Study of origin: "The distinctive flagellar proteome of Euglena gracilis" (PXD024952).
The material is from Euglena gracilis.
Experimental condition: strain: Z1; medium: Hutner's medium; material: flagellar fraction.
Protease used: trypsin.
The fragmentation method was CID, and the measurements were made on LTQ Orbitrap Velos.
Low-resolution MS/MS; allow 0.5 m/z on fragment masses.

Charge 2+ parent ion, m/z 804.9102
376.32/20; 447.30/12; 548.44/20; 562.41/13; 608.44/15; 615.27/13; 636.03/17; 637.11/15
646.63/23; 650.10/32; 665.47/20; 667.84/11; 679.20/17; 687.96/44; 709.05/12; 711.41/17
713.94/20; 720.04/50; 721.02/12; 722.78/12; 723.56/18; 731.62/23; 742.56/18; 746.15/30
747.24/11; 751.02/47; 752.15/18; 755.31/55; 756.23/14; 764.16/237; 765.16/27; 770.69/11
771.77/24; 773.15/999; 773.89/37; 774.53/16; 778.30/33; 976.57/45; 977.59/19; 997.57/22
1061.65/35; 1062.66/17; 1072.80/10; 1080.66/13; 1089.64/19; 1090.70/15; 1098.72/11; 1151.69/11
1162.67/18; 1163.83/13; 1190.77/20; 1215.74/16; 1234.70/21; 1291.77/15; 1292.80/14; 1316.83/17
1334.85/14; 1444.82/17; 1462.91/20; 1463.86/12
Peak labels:
y11++	646.63
y12++	720.04
y8	976.57
y8 iso1	977.59
b9	1061.65
b9 iso1	1062.66
Peptide matches:
* GLM[+15.9949]TTIH[+57.0215]AYTATQK | 70%
* anything else | 30%